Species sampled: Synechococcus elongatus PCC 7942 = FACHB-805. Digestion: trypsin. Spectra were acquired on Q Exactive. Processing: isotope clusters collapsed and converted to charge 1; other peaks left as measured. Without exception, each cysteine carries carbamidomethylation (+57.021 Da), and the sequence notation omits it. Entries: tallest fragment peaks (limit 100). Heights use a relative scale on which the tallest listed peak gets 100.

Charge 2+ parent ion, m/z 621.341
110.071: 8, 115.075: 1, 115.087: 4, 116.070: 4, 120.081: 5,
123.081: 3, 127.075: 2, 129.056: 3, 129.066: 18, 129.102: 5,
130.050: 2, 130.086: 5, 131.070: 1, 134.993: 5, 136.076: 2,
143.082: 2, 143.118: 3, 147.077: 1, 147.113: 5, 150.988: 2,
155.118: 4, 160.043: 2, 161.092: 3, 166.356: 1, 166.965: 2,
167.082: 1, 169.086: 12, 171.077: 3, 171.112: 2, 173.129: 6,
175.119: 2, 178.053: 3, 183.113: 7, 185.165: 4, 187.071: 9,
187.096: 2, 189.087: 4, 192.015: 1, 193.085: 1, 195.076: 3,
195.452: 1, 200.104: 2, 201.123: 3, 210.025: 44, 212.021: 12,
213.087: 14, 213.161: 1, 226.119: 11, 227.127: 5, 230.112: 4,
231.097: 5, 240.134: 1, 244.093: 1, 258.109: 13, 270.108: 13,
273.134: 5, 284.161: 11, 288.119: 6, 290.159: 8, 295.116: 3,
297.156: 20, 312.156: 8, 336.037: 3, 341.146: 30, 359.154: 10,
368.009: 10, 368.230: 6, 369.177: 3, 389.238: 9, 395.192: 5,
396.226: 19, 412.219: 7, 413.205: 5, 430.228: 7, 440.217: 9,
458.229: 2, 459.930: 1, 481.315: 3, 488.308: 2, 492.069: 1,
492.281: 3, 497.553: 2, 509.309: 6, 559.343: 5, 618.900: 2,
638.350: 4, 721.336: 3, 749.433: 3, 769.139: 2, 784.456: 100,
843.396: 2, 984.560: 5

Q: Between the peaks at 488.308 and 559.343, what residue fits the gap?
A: Between the peaks lies a gap of 71.035, matching alanine (A), for which the residue mass is 71.037.

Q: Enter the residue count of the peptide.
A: It has 12 residues.

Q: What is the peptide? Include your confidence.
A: AGETVPQAVLEK
Match confidence: near certain, 99%

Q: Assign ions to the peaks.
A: 147.113 y1 | 389.238 y3 | 488.308 y4 | 559.343 y5 | 784.456 y7 | 984.560 y9 | 129.066 b2 | 258.109 b3 | 359.154 b4 | 458.229 b5 | 129.102 y1-18 | 130.086 y1-17 | 341.146 b4-18 | 440.217 b5-18 | 230.112 a3 | 430.228 a5 | 270.108 internal-GET-18 | 288.119 internal-GET | 297.156 internal-PQA | 396.226 internal-VPQA | 509.309 internal-PQAVL | 638.350 internal-PQAVLE

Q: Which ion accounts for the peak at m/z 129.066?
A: m/z: 129.066 | Ion: b2 | Description: the first 2 residues (AG), charge 1+